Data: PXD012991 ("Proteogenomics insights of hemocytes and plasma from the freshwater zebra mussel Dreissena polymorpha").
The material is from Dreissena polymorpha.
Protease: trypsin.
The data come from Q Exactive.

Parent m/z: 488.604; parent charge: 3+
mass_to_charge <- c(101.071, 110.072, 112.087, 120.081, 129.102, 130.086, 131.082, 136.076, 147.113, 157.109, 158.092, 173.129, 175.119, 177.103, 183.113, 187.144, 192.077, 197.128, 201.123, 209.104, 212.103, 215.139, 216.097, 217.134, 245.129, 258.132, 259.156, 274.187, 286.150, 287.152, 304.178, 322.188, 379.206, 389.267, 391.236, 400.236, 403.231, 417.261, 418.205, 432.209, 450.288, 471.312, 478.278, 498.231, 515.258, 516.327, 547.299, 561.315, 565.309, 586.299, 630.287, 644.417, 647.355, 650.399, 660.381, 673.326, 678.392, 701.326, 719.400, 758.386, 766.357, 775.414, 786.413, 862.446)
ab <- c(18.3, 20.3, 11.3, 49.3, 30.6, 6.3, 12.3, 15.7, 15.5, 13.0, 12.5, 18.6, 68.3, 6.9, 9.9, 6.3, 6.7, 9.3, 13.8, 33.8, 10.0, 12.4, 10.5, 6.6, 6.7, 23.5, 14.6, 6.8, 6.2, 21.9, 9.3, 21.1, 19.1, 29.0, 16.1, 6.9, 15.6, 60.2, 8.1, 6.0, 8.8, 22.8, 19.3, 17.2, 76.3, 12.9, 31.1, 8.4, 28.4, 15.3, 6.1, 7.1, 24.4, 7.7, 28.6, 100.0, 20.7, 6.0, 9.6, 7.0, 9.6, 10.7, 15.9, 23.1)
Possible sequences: {"AHLGVSIISAPNER": "very strong"}
Molecular formula: C63H106N20O20 | Calculated monoisotopic mass: 1462.7892 Da | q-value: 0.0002 | Observed mass: 1462.790 Da | Residues whose order the peaks leave open: A1-H2, N12-E13
Ions assigned:
175.119: y1
418.205: y3
515.258: y4
258.132: y4++
586.299: y5
673.326: y6
786.413: y7
209.104: b2
322.188: b3
379.206: b4
478.278: b5
565.309: b6
678.392: b7
157.109: y1-H2O
158.092: y1-NH3
286.150: y2-H2O
498.231: y4-NH3
304.178: b3-H2O
547.299: b6-H2O
660.381: b7-H2O
650.399: a7
173.129: int SI-CO
183.113: int SI-H2O
201.123: int SI
212.103: int PN
110.072: imm. H
112.087: imm. R-NH3